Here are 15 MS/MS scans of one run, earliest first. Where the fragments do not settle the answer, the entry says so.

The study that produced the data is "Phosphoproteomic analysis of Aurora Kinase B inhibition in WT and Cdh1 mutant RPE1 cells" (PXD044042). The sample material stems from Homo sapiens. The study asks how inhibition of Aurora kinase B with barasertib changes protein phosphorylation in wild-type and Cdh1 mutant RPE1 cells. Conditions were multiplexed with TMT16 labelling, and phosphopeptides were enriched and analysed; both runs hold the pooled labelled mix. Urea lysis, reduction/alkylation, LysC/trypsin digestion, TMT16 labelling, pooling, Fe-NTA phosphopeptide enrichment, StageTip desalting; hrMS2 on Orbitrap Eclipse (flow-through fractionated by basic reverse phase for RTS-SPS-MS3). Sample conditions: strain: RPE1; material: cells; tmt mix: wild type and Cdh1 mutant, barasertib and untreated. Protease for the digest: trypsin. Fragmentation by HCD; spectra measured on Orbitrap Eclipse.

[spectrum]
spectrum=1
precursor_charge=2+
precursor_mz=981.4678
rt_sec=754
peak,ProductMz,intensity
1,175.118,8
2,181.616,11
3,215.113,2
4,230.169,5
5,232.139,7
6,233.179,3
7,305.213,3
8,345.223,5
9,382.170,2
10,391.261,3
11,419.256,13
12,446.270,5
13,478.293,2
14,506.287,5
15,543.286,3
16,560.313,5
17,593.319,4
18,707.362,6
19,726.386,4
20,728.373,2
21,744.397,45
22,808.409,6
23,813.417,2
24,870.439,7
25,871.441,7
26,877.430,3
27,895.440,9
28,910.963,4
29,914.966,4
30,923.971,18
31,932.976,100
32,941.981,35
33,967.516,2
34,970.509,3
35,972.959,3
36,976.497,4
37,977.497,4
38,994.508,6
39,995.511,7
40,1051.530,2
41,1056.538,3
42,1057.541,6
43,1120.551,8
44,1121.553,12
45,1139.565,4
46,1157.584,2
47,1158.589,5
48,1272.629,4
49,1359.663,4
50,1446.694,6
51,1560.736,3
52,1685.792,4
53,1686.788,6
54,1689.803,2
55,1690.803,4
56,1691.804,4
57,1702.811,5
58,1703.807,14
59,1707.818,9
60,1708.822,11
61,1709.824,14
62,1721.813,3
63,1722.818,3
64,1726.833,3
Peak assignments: 744.397 -> y7 | 419.256 -> b1 | 895.440 -> b6 | 1120.551 -> b9-H3PO4 | 175.118 -> y1 | 232.139 -> y2 | 871.441 -> y9-H3PO4 13C | 870.439 -> y9-H3PO4 | 995.511 -> b7 13C | 994.508 -> b7 | 707.362 -> b4 | 808.409 -> b5 | 446.270 -> y4 | 560.313 -> y5 | 345.223 -> y3 | 506.287 -> b2 | 726.386 -> y7-H2O | 977.497 -> b7-H2O 13C | 976.497 -> b7-H2O | 593.319 -> b3 | 877.430 -> b6-H2O | 391.261 -> a1 | 1056.538 -> y11-H3PO4 | 543.286 -> y5-NH3 | 305.213 -> whole tag | 215.113 -> y2-NH3 | 813.417 -> y8-H3PO4 | 1157.584 -> y12-H3PO4 | 1051.530 -> b8 | 478.293 -> a2
ID: (tmtpro)-NSSNTSVGS(ph)PSNTIGR
How sure: 99%

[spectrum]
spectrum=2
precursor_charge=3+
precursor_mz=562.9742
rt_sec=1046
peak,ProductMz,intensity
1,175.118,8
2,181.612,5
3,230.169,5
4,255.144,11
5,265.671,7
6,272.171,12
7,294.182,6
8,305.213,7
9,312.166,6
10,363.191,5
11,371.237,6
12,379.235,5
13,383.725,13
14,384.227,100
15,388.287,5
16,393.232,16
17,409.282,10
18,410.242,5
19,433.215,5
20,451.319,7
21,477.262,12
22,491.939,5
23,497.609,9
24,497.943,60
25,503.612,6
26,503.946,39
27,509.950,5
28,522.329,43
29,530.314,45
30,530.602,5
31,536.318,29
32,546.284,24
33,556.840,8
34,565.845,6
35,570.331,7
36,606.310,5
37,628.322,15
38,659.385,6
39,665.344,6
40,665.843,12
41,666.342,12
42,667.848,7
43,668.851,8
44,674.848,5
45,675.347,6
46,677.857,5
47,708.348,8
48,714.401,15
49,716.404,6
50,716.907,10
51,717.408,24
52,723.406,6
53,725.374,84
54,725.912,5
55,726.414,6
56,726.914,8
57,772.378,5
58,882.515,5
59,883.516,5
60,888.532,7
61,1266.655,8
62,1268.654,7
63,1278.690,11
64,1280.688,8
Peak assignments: 530.314 -> p-H3PO4(3+) | 522.329 -> y6(2+) | 546.284 -> b3-H3PO4 | 477.262 -> b2 | 272.171 -> y2 | 255.144 -> y2-NH3 | 409.282 -> y4(2+) | 175.118 -> y1 | 556.840 -> y7-H3PO4(2+) | 305.213 -> whole tag | 659.385 -> b7-H3PO4(2+) | 772.378 -> b5-H3PO4
ID: (tmtpro)-GDS(ph)PELK(tmtpro)PR
How sure: 99%

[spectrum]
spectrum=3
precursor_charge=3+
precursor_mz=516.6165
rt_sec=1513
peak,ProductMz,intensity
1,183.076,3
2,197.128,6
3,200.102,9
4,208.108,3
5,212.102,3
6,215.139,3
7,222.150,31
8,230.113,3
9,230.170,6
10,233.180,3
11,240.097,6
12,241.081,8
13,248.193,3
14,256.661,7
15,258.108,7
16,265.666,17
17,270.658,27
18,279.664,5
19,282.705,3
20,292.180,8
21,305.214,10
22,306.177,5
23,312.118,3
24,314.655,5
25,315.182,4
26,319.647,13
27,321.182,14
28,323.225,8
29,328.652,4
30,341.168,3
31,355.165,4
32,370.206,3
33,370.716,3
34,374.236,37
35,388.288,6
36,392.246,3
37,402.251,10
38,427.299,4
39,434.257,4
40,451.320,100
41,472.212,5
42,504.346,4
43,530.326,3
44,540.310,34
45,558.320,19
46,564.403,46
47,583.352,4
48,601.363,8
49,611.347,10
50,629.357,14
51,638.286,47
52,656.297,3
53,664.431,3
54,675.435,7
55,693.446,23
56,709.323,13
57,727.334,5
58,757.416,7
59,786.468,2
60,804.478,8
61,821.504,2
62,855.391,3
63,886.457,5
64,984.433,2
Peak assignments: 451.320 -> y1 | 638.286 -> b3-H2O | 564.403 -> y2 | 693.446 -> y3 | 558.320 -> b3-H3PO4 | 629.357 -> b4-H3PO4 | 709.323 -> b4-H2O | 305.214 -> whole tag | 402.251 -> y4-H2O(2+) | 200.102 -> AQ internal | 804.478 -> y4-NH3 | 675.435 -> y3-H2O | 258.108 -> QE internal | 757.416 -> b5-H3PO4 | 240.097 -> QE-H2O internal | 886.457 -> b6-H3PO4 | 472.212 -> b1 | 727.334 -> b4 | 855.391 -> b5 | 282.705 -> y2(2+) | 230.113 -> QE-CO internal | 656.297 -> b3 | 984.433 -> b6 | 821.504 -> y4
ID: (tmtpro)-S(ph)PSAQELK(tmtpro)
How sure: 99%

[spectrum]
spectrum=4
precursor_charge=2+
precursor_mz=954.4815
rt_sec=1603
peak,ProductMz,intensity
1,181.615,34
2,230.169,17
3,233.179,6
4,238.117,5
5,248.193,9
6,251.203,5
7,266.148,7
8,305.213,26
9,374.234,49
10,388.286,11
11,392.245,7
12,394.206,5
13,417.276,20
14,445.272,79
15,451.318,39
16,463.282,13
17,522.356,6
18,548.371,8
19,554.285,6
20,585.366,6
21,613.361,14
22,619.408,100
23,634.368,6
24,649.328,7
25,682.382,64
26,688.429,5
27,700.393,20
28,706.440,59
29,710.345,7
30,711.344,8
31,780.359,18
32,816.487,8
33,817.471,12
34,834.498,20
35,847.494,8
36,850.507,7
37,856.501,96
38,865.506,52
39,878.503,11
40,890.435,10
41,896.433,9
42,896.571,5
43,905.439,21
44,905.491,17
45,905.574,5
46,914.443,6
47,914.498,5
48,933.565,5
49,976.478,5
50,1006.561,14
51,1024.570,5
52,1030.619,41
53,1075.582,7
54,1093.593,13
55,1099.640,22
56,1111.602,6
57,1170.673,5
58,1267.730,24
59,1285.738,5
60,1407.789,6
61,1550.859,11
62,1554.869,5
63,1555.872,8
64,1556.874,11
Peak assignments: 619.408 -> y3 | 445.272 -> b2-H3PO4 | 706.440 -> y4 | 1030.619 -> y7 | 451.318 -> y1 | 305.213 -> whole tag | 1267.730 -> y10-H3PO4 | 1099.640 -> y8-H3PO4 | 834.498 -> y5 | 780.359 -> b5-H3PO4 | 905.491 -> p-H3PO4(2+) | 613.361 -> b4-H3PO4 | 817.471 -> y5-NH3 | 711.344 -> b4 | 816.487 -> y5-H2O | 522.356 -> y2 | 634.368 -> y10-H3PO4(2+) | 976.478 -> b7-H3PO4 | 933.565 -> y6 | 1170.673 -> y9-H3PO4 | 688.429 -> y4-H2O
ID: (tmtpro)-S(ph)APAS(ph)PVQSPAK(tmtpro)
How sure: 99%

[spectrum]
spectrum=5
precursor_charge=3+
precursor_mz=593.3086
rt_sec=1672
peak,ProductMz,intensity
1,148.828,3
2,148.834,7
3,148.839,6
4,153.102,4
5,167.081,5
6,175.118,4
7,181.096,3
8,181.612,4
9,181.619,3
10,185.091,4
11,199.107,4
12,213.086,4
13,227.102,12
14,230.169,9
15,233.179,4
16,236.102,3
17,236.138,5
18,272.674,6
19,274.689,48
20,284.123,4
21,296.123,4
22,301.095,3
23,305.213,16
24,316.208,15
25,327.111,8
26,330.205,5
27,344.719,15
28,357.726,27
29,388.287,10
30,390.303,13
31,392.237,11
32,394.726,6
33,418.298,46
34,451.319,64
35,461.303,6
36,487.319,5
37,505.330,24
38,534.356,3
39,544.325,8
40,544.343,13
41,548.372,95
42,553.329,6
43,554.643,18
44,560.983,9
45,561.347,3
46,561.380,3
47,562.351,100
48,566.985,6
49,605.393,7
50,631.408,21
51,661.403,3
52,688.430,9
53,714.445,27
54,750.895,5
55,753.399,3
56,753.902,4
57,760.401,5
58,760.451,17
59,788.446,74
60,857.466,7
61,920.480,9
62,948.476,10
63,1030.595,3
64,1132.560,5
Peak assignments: 562.351 -> b3 | 548.372 -> y2 | 788.446 -> b5 | 451.319 -> y1 | 274.689 -> y2(2+) | 418.298 -> b1 | 505.330 -> b2 | 631.408 -> y3-H3PO4 | 760.451 -> a5 | 305.213 -> whole tag | 316.208 -> y3-H3PO4(2+) | 390.303 -> a1 | 544.343 -> b3-H2O | 227.102 -> PE internal | 948.476 -> b6 | 920.480 -> a6 | 1132.560 -> b8-H3PO4 | 487.319 -> b2-H2O | 199.107 -> PE-CO internal | 284.123 -> GPE internal | 534.356 -> a3
ID: (tmtpro)-ISGPEC(cam)TT(ph)PK(tmtpro)
How sure: 98%

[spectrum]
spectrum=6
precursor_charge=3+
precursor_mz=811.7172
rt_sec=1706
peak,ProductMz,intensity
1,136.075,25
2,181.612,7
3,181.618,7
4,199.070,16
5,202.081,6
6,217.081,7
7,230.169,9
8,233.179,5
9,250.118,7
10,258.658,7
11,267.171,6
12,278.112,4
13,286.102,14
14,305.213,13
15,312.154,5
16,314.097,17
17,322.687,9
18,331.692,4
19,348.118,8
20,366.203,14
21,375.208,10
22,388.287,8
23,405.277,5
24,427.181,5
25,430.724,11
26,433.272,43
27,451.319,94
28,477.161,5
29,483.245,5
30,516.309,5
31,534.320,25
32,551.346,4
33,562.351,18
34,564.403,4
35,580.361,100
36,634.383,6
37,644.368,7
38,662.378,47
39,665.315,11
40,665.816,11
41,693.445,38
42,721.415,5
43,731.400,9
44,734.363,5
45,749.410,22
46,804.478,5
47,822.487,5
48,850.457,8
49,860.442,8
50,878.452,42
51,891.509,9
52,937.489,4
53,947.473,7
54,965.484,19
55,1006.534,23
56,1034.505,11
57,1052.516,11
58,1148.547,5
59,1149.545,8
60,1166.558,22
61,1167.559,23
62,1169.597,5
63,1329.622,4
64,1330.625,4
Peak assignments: 580.361 -> y2 | 451.319 -> y1 | 662.378 -> b3 | 433.272 -> b1 | 878.452 -> b5 | 693.445 -> y3 | 534.320 -> b2 | 136.075 -> imm. Y | 1006.534 -> y6-H3PO4 | 1167.559 -> b8 13C | 749.410 -> b4 | 1166.558 -> b8 | 965.484 -> b6 | 562.351 -> y2-H2O | 199.070 -> SE-H2O internal | 305.213 -> whole tag | 1034.505 -> b7-H2O | 1052.516 -> b7 | 891.509 -> y5-H3PO4 | 731.400 -> b4-H2O | 850.457 -> a5 | 860.442 -> b5-H2O | 217.081 -> SE internal | 250.118 -> NY-CO internal | 947.473 -> b6-H2O | 644.368 -> b3-H2O | 634.383 -> a3 | 202.081 -> SN internal | 516.309 -> b2-H2O | 1148.547 -> b8-H2O | 405.277 -> a1 | 1169.597 -> y7-H3PO4 | 822.487 -> y4 | 721.415 -> a4 | 804.478 -> y4-H2O | 1330.625 -> b9 13C | 937.489 -> a6 | 278.112 -> NY internal | 1329.622 -> b9
ID: (tmtpro)-QTQSESSNYDS(ph)ELEK(tmtpro)
How sure: 99%

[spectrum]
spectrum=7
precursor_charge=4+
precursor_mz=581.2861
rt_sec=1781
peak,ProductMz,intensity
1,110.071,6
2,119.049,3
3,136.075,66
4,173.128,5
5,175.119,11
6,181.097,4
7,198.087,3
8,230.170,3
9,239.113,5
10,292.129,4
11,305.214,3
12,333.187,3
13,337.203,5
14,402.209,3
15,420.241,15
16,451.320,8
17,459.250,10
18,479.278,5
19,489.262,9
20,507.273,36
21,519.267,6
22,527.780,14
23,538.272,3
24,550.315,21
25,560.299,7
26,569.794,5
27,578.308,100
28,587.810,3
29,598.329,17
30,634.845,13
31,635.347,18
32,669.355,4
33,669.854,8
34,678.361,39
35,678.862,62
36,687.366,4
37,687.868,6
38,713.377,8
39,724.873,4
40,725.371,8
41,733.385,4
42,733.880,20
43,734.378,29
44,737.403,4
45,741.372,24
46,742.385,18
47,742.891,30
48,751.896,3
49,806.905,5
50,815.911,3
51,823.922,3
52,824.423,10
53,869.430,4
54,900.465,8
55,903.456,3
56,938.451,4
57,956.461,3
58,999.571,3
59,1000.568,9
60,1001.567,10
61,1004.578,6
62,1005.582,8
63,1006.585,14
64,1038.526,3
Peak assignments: 578.308 -> b3 | 136.075 -> imm. Y | 678.862 -> y12-H3PO4(2+) 13C | 678.361 -> y12-H3PO4(2+) | 507.273 -> b2 | 742.891 -> y13-H3PO4(2+) 13C | 741.372 -> b4 | 550.315 -> a3 | 742.385 -> y13-H3PO4(2+) | 635.347 -> y11-H3PO4(2+) 13C | 598.329 -> y6-H3PO4 | 420.241 -> b1 | 527.780 -> y9-H3PO4(2+) | 634.845 -> y11-H3PO4(2+) | 175.119 -> y1 | 459.250 -> y8-H3PO4(2+) | 489.262 -> b2-H2O | 713.377 -> a4 | 560.299 -> b3-H2O | 110.071 -> imm. H | 239.113 -> TH internal | 479.278 -> a2 | 869.430 -> b5 | 938.451 -> b6-H2O | 292.129 -> YQ internal | 333.187 -> y3 | 402.209 -> y4-H3PO4 | 305.214 -> whole tag | 956.461 -> b6 | 903.456 -> b13-NH3(2+) | 823.922 -> y14-H3PO4(2+)
ID: (tmtpro)-DSAYQSITHYRPVS(ph)ASR
How sure: 90%
Not ruled out: (tmtpro)-DSAYQSITHYRPVSAS(ph)R, probability 10%

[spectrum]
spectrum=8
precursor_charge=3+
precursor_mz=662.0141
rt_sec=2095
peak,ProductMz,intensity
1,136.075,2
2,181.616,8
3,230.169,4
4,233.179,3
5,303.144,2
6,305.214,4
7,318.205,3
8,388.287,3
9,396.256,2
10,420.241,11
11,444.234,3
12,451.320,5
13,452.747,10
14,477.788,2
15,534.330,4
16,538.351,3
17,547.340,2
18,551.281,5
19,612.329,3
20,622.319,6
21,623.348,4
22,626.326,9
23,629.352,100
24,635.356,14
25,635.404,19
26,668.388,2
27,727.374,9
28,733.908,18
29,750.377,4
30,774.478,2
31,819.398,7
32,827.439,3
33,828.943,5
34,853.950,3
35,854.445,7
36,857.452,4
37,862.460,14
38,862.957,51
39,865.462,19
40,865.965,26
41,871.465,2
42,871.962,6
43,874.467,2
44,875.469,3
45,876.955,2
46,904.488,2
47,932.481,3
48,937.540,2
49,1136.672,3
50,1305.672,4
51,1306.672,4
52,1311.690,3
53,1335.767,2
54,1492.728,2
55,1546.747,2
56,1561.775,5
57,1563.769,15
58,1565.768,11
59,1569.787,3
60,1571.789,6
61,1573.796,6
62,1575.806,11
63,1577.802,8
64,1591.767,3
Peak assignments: 629.352 -> p-H3PO4(3+) | 635.404 -> y3 | 733.908 -> y10-H3PO4(2+) | 420.241 -> b1 | 626.326 -> b8-H3PO4(2+) | 819.398 -> b5-H3PO4 | 622.319 -> b3 | 451.320 -> y1 | 551.281 -> b2 | 534.330 -> y6(2+) | 750.377 -> b4 | 305.214 -> whole tag | 1136.672 -> y7-H3PO4 | 538.351 -> y2 | 932.481 -> b6-H3PO4 | 318.205 -> y3(2+) | 396.256 -> y4(2+) | 136.075 -> imm. Y | 477.788 -> y5(2+) | 668.388 -> y9-H3PO4(2+) | 1335.767 -> y9-H3PO4 | 937.540 -> y5-NH3 | 774.478 -> y4-NH3
ID: (tmtpro)-DMAQS(ph)IYRPSK(tmtpro)
How sure: 99%

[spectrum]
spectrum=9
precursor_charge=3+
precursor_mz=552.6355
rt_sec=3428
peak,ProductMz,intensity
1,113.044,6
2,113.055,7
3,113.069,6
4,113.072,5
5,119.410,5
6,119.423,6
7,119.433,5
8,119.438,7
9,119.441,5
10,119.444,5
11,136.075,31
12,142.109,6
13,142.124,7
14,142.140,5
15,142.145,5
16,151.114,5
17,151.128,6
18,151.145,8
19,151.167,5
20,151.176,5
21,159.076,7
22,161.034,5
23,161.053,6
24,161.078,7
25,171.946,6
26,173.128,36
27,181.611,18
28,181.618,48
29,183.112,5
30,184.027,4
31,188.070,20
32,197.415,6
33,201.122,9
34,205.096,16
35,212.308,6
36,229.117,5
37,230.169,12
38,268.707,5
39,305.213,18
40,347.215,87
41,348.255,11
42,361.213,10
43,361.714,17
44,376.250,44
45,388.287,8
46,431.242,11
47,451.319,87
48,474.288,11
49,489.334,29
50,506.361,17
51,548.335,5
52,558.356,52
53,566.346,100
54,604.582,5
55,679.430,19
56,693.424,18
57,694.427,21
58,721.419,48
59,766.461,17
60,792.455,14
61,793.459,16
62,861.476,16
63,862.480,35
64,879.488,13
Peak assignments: 566.346 -> y2 | 451.319 -> y1 | 558.356 -> b3-H3PO4 | 721.419 -> b4-H3PO4 | 376.250 -> b1 | 173.128 -> SL-CO internal | 136.075 -> imm. Y | 489.334 -> b2 | 679.430 -> y3 | 305.213 -> whole tag | 766.461 -> y4 | 792.455 -> b5-H3PO4 | 879.488 -> b6-H3PO4 | 348.255 -> a1 | 201.122 -> SL internal | 159.076 -> AS internal | 548.335 -> y2-H2O | 229.117 -> LD internal | 183.112 -> SL-H2O internal
ID: (tmtpro)-ALS(ph)YASLDK(tmtpro)
How sure: 99%

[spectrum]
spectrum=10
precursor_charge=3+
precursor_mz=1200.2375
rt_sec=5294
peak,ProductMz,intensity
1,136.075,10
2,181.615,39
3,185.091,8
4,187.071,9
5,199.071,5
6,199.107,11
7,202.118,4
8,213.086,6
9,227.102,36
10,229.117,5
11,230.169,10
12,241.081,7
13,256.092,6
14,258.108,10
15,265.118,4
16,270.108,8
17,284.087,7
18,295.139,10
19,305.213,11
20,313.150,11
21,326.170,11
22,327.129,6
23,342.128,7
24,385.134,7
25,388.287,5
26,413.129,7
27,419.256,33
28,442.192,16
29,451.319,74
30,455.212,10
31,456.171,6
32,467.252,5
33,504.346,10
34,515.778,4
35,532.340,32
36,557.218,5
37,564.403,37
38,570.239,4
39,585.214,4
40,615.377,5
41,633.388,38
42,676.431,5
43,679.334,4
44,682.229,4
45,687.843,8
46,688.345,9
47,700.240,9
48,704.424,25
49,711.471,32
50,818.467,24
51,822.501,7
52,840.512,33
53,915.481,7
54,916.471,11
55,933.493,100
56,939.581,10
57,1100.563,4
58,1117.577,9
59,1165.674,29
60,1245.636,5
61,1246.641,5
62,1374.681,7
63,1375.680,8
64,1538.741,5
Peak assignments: 933.493 -> b6 | 451.319 -> y1 | 633.388 -> b3 | 564.403 -> y2 | 227.102 -> PE internal | 419.256 -> b1 | 840.512 -> y4 | 711.471 -> y3 | 532.340 -> b2 | 1165.674 -> y7 | 704.424 -> b4 | 818.467 -> b5 | 442.192 -> PSQE internal | 326.170 -> PEV internal | 199.107 -> PE-CO internal | 313.150 -> PSQ internal | 305.213 -> whole tag | 916.471 -> b6-NH3 | 136.075 -> imm. Y | 455.212 -> PEVE internal | 504.346 -> a2 | 295.139 -> PSQ-H2O internal | 258.108 -> QE internal | 939.581 -> y5 | 1117.577 -> b8 | 187.071 -> EG internal | 185.091 -> PS internal | 1375.680 -> b10 13C | 342.128 -> EDP internal | 822.501 -> y4-H2O | 1374.681 -> b10 | 915.481 -> b6-H2O | 327.129 -> NDP internal | 213.086 -> DP internal | 1246.641 -> b9 13C | 615.377 -> b3-H2O | 676.431 -> a4 | 1245.636 -> b9 | 229.117 -> EV internal
ID: (tmtpro)-NLTANDPSQEYVAS(ph)EGEEDPEVEFLK(tmtpro)
How sure: 70%
Not ruled out: (tmtpro)-NLTANDPSQEY(ph)VASEGEEDPEVEFLK(tmtpro), probability 30%

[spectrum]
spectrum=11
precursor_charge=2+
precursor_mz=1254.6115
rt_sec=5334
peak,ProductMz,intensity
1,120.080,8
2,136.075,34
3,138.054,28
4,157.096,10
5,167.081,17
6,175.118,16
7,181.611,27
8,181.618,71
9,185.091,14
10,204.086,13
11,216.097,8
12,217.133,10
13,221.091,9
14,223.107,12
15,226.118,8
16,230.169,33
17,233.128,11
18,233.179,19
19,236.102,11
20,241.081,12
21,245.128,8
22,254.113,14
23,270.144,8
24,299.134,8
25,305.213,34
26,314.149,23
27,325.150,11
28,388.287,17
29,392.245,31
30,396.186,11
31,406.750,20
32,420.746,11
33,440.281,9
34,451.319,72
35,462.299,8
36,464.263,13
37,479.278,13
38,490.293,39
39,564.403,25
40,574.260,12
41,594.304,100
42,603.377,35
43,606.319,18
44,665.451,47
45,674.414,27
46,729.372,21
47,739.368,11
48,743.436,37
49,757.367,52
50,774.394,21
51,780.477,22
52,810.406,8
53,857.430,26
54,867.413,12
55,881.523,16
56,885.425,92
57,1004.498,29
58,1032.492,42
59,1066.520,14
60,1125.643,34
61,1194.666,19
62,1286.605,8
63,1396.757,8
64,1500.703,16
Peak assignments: 594.304 -> b3 | 885.425 -> b5 | 451.319 -> y1 | 757.367 -> b4 | 665.451 -> y3 | 1032.492 -> b6 | 1125.643 -> y7 | 136.075 -> imm. Y | 305.213 -> whole tag | 392.245 -> b1 | 1004.498 -> a6 | 857.430 -> a5 | 564.403 -> y2 | 780.477 -> y4 | 729.372 -> a4 | 1194.666 -> y8-H3PO4 | 167.081 -> PS-H2O internal | 881.523 -> y5 | 185.091 -> PS internal | 479.278 -> b2 | 867.413 -> b5-H2O | 157.096 -> PS-CO internal | 217.133 -> FP-CO internal | 245.128 -> FP internal | 120.080 -> imm. F
ID: (tmtpro)-SSDYQFPSS(ph)PFTDTLK(tmtpro)
How sure: 95%
Not ruled out: (tmtpro)-SSDYQFPS(ph)SPFTDTLK(tmtpro), probability 5%

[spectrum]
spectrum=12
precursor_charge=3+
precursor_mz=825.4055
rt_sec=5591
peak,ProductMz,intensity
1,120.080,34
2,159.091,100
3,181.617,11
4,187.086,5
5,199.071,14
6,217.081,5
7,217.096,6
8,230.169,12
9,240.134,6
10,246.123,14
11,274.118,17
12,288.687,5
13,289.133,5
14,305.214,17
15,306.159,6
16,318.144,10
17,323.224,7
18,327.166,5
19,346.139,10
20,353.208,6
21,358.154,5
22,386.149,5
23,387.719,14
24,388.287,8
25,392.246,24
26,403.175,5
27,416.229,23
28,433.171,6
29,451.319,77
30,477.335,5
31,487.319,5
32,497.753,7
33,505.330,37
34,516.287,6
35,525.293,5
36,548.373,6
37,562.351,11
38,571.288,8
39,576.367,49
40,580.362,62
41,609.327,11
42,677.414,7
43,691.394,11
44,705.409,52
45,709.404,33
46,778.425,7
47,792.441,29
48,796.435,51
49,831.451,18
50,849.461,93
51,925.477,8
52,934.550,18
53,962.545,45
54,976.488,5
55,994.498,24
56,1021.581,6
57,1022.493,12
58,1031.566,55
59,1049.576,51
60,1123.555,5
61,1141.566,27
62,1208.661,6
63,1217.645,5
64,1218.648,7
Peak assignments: 159.091 -> imm. W | 849.461 -> b6 | 451.319 -> y1 | 580.362 -> y2 | 1031.566 -> b8-H2O | 705.409 -> b4 | 796.435 -> y4 | 1049.576 -> b8 | 576.367 -> b3 | 962.545 -> b7 | 505.330 -> b2 | 120.080 -> imm. F | 709.404 -> y3 | 792.441 -> b5 | 1141.566 -> y7-H3PO4 | 994.498 -> y6-H3PO4 | 392.246 -> b1 | 831.451 -> b6-H2O | 934.550 -> a7 | 305.214 -> whole tag | 274.118 -> SW internal | 246.123 -> SW-CO internal | 199.071 -> ES-H2O internal | 562.351 -> y2-H2O | 691.394 -> y3-H2O | 925.477 -> y5 | 571.288 -> y7-H3PO4(2+) | 497.753 -> y6-H3PO4(2+) | 778.425 -> y4-H2O | 677.414 -> a4 | 1218.648 -> b9-H2O 13C | 1021.581 -> a8 | 548.373 -> a3 | 217.081 -> ES internal | 477.335 -> a2 | 487.319 -> b2-H2O | 1217.645 -> b9-H2O
ID: (tmtpro)-SLAESGLSWFS(ph)ESEEK(tmtpro)
How sure: 99%

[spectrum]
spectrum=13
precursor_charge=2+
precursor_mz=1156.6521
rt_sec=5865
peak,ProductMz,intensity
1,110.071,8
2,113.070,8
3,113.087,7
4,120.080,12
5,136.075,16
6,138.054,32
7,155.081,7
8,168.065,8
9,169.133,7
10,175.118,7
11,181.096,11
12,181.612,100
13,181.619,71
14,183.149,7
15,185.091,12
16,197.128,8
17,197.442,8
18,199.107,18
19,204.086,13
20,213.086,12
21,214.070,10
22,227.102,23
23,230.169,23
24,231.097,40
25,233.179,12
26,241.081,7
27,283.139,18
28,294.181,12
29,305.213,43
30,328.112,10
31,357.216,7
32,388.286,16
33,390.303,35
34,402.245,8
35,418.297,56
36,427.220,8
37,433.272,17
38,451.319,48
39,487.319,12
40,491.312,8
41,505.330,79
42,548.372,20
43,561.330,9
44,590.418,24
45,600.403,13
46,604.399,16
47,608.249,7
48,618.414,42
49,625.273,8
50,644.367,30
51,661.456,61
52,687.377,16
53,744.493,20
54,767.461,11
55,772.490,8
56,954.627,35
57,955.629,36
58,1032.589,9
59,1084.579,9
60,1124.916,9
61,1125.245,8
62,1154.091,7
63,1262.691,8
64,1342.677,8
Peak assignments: 505.330 -> b2 | 661.456 -> y3 | 418.297 -> b1 | 451.319 -> y1 | 305.213 -> whole tag | 618.414 -> b3 | 955.629 -> y6-H3PO4 13C | 390.303 -> a1 | 954.627 -> y6-H3PO4 | 590.418 -> a3 | 744.493 -> y4-H3PO4 | 283.139 -> PGQ internal | 600.403 -> b3-H2O | 487.319 -> b2-H2O | 772.490 -> b5
ID: (tmtpro)-ISLPGQMAGTPIT(ph)PLK(tmtpro)
How sure: 98%

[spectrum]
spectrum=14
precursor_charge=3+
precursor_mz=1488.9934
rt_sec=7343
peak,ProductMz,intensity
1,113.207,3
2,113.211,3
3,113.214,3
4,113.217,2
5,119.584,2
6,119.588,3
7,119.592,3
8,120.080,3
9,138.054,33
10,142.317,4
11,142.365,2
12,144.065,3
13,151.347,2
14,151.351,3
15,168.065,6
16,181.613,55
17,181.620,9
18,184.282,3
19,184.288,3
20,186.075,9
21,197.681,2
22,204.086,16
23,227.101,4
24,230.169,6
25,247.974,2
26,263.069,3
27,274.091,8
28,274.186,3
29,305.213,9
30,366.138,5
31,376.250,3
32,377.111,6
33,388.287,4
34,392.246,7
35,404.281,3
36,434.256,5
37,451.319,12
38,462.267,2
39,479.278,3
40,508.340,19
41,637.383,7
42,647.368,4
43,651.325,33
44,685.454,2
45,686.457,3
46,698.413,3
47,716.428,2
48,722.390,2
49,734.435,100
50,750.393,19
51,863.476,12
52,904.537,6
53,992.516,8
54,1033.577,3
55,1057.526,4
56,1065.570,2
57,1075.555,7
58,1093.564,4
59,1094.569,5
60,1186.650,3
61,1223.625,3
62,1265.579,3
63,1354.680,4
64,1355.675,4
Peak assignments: 734.435 -> y4 | 651.325 -> b4 | 750.393 -> b5 | 508.340 -> y2 | 863.476 -> b6 | 451.319 -> y1 | 305.213 -> whole tag | 992.516 -> b7 | 392.246 -> b1 | 637.383 -> y3 | 1075.555 -> b8-H2O | 904.537 -> y6 | 377.111 -> NDM(ox) internal | 1094.569 -> b8 13C | 1355.675 -> b10 13C | 1093.564 -> b8 | 1354.680 -> b10 | 227.101 -> PE internal | 120.080 -> imm. F | 263.069 -> DM(ox) internal | 479.278 -> b2 | 1033.577 -> y7 | 1065.570 -> a8 | 716.428 -> y4-H2O
ID: (tmtpro)-SSGDVLETFNFLENADDS(ph)DEDEENDM(ox)IEGIPEGK(tmtpro)
How sure: 90%

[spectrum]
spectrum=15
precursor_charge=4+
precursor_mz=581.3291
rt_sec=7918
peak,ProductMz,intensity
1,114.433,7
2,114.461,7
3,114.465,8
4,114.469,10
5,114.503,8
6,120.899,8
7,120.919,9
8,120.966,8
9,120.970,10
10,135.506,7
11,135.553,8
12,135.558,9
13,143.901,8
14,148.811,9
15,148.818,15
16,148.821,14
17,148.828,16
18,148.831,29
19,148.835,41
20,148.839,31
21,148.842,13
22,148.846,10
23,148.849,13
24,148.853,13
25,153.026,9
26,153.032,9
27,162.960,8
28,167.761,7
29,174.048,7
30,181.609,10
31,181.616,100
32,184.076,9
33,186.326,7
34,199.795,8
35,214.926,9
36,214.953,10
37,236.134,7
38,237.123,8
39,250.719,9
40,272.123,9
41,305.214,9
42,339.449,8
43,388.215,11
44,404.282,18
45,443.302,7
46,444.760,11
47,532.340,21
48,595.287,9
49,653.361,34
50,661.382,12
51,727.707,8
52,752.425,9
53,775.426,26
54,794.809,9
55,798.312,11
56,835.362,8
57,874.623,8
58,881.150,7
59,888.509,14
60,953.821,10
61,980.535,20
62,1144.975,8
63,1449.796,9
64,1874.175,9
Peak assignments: 653.361 -> y5 | 775.426 -> b4 | 532.340 -> b2 | 980.535 -> y8 | 404.282 -> b1 | 888.509 -> b5 | 661.382 -> b3 | 752.425 -> y6 | 305.214 -> whole tag
ID: (tmtpro)-VQENLLANGVDLVTYITR
How sure: 90%